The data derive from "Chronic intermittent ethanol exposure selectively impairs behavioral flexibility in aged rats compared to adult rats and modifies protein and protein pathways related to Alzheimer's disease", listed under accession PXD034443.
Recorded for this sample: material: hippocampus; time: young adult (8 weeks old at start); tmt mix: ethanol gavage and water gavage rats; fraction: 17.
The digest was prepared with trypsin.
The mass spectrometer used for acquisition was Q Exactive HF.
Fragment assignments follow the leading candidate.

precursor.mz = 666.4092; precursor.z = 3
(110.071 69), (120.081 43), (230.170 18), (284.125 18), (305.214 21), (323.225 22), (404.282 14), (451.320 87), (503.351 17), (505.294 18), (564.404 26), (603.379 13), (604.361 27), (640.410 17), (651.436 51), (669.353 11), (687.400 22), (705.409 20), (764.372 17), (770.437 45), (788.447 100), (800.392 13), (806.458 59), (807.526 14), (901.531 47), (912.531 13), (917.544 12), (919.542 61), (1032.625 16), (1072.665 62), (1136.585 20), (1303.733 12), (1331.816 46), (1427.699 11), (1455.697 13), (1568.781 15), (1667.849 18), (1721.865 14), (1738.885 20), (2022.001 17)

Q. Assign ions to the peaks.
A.
y(1) +K(tmtpro): 451.320
y(2) +I: 564.404
y(3) +S: 651.436
y(5) +GV: 807.526
b(2) +(tmtpro)-EA: 505.294
b(3) +V: 604.361
b(4) +T: 705.409
b(5) +T: 806.458
b(6) +L: 919.542
b(7) +I: 1032.625
b(4)-18: 687.400
b(5)-18: 788.447
b(6)-18: 901.531
whole tag: 305.214

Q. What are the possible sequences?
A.
1. (tmtpro)-EAVTTLIASGVSIK(tmtpro) | 99%

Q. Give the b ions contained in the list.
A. b2, b3, b4, b5, b6 and b7.